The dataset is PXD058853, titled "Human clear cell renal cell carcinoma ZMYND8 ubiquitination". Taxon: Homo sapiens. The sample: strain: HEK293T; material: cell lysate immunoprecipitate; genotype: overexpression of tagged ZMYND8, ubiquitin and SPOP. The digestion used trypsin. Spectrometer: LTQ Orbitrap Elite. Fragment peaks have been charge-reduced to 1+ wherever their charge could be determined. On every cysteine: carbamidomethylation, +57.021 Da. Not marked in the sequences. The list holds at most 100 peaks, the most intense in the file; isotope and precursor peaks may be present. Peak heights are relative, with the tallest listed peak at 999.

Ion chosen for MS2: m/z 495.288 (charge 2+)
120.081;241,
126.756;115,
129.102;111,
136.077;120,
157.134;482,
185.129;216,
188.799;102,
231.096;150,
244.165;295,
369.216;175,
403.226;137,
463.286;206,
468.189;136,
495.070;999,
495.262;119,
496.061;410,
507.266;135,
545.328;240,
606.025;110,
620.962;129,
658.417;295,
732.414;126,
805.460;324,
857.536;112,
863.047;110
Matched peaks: y2 +PK at 244.165 | y5 +SLT at 545.328 | y6 +I at 658.417 | y7 +M[+15.9949] at 805.460 | y7^2+ at 403.226 | b2 +AL at 185.129 | y1-H2O at 129.102 | a2 at 157.134 | precursor-CH4SO^2+ at 463.286
What it could be:
1. ALM[+15.9949]ISLTPK [99%]
Formula: C44H80N10O13S; Theoretical neutral mass: 988.5627 Da; Explained intensity: 41%; Backbone bonds with an ion: 4 of 8; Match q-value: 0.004; Measured neutral mass: 988.561 Da; Termini: one end was not made by the enzyme; Order not fixed by the main ion series: A1-L2, S5-T7, P8-K9